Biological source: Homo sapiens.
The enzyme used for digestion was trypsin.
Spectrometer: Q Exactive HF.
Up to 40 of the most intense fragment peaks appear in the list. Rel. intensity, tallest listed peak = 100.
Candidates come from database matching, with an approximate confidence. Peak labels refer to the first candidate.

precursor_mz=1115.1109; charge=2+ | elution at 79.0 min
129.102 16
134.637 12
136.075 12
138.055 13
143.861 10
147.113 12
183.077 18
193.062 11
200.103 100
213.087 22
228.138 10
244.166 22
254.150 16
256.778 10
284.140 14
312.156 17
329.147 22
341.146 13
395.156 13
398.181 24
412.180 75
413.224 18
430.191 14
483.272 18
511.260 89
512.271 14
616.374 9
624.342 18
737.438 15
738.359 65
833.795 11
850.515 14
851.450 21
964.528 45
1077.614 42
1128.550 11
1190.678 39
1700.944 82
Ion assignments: {"b2+": 200.103, "b5-H2O+": 511.260, "y16+": 1700.944, "b4-H2O+": 412.180, "y8+": 738.359, "y10+": 964.528, "y11+": 1077.614, "y12+": 1190.678, "int. PWN": 398.181, "b3+": 329.147, "y9+": 851.450, "b2-NH3+": 183.077, "y1-H2O+": 129.102, "int. PWNIIL": 737.438, "b4+": 430.191, "int. PW": 284.140, "y1+": 147.113}
Best hit: AQETVPWNIILLLGGGFAMAK
How sure: confident
Mods: none; Precursor error: +2.0 ppm; Explained intensity: 70%; Bonds covered: 10 of 20; Protein: Na(+)/dicarboxylate cotransporter 3 (SLC13A3, Q8WWT9); Organism: Homo sapiens; Observed mass: 2228.207 Da